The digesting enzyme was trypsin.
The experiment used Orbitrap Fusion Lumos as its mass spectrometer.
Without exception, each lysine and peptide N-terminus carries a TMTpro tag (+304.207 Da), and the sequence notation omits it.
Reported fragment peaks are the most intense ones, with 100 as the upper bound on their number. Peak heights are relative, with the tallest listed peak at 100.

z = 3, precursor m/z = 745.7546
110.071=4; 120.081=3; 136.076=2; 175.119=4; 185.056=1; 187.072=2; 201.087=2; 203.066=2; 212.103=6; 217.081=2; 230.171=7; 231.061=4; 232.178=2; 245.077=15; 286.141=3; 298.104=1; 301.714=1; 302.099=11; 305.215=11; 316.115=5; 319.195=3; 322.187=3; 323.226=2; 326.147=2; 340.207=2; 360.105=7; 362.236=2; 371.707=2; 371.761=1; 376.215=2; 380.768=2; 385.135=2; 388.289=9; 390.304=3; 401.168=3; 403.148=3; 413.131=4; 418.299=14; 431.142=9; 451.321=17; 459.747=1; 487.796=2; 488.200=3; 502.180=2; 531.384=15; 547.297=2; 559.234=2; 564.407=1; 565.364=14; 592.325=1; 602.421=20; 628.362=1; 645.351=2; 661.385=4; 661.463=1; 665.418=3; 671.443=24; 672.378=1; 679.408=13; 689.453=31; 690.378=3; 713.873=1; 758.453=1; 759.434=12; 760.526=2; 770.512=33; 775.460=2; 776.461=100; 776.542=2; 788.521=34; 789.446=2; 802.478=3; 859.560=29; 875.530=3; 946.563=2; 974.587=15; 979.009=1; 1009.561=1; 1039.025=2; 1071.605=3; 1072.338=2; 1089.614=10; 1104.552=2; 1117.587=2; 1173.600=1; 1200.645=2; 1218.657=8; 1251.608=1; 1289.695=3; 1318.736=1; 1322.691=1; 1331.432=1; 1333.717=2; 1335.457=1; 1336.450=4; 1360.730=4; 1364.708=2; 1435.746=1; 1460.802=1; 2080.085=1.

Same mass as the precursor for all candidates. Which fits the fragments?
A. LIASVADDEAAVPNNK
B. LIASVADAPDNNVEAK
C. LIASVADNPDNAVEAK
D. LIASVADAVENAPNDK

The answer is A. b and y ions with a match: 18 for A, 9 for B, 8 for C and 8 for D.

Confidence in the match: high, 99%
Fragment assignments:
451.321	y1
565.364	y2
679.408	y3
340.207	y3²⁺
776.461	y4
875.530	y5
946.563	y6
418.299	b1
531.384	b2
602.421	b3
689.453	b4
788.521	b5
859.560	b6
974.587	b7
1089.614	b8
1218.657	b9
1289.695	b10
1360.730	b11
758.453	y4-H2O
759.434	y4-NH3
671.443	b4-H2O
770.512	b5-H2O
1071.605	b8-H2O
1200.645	b9-H2O
390.304	a1
661.463	a4
760.526	a5
187.072	AD internal
201.087	EA internal
203.066	DD-CO internal
212.103	PN internal
217.081	DE-CO internal
231.061	DD internal
245.077	DE internal
286.141	VAD internal
298.104	DEA-H2O internal
302.099	ADD internal
316.115	DEA internal
326.147	PNN internal
360.105	DDE internal
401.168	VADD internal
431.142	ADDE internal
305.215	cleaved tag